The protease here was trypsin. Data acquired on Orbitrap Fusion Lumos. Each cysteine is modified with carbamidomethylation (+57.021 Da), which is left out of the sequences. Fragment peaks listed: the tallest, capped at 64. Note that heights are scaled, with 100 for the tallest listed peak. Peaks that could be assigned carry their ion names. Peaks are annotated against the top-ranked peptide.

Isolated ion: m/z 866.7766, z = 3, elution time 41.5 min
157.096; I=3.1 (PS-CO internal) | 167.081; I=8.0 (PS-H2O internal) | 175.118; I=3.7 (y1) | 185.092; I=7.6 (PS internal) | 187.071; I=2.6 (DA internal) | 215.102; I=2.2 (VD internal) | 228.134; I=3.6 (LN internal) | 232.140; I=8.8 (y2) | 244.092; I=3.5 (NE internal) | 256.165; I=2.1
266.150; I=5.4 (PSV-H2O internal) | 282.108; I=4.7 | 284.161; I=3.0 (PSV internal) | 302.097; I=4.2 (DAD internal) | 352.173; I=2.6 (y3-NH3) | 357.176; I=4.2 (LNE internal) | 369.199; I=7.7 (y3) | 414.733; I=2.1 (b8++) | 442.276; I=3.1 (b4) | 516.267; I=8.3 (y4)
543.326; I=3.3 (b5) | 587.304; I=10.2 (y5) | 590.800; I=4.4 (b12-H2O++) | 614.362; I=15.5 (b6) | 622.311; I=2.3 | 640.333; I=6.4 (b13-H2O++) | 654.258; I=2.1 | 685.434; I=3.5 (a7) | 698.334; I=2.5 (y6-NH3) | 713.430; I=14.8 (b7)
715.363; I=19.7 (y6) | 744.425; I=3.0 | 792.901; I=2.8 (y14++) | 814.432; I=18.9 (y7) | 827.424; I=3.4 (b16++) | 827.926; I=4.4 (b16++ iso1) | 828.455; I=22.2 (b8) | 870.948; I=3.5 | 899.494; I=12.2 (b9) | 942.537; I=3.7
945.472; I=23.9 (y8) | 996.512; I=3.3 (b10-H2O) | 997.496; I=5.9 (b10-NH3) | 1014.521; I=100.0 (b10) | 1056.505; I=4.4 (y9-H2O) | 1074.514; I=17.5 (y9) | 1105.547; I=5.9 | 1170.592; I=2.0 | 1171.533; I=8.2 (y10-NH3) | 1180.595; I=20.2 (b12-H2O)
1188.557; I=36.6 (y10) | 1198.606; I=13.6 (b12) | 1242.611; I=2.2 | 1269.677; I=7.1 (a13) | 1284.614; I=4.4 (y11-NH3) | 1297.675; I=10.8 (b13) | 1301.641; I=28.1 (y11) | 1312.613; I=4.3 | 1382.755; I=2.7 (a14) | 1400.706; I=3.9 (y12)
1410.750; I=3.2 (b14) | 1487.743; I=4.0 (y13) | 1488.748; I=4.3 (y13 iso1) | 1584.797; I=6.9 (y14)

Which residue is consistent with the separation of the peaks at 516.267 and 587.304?
Between the peaks lies a gap of 71.037, matching alanine (A), for which the residue mass is 71.037.

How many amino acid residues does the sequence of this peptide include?
A total of 24 residues.

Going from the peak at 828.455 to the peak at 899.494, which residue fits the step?
Peak-to-peak difference 71.039; matches alanine (A), residue mass 71.037.

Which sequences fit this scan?
* RATITAVDADPSVLNEMVQAFHGR (99%)

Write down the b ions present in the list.
b4, b5, b6, b7, b8, b9, b10, b12, b13, b14 and b16.